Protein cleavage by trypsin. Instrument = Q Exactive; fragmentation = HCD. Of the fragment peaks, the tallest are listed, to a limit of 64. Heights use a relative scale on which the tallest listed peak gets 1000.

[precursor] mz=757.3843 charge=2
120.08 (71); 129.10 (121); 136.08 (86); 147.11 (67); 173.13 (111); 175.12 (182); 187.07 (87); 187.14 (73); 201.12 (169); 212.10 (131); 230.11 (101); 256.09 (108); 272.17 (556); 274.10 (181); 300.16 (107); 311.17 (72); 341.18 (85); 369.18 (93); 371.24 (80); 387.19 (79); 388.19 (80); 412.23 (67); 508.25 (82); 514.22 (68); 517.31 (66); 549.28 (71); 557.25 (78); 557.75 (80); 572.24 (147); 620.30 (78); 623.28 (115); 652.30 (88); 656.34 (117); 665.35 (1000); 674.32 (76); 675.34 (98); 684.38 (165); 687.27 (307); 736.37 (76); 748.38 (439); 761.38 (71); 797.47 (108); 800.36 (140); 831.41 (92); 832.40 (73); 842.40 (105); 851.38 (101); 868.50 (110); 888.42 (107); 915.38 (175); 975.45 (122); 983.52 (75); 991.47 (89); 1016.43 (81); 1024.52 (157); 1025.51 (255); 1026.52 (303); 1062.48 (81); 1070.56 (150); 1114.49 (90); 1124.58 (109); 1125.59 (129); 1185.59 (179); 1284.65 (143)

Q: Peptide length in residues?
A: 14 residues long.

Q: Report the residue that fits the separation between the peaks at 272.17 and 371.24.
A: A residue mass of 99.07, that of valine (V), matches the observed gap of 99.07.

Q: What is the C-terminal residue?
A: R, arginine.

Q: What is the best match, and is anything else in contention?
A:
1. QTVDSDALNQAVPR (0.99)

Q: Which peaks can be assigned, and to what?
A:
y1: 175.12
b2-H2O: 212.10
b2: 230.11
internal-SDA-H2O: 256.09
y2: 272.17
internal-SDA: 274.10
internal-DAL: 300.16
b3-H2O: 311.17
y3: 371.24
internal-SDAL: 387.19
b5-NH3: 514.22
y6: 684.38
precursor-H2O 2+: 748.38
y7: 797.47
y8: 868.50
y9: 983.52
y10: 1070.56
y11: 1185.59
y12: 1284.65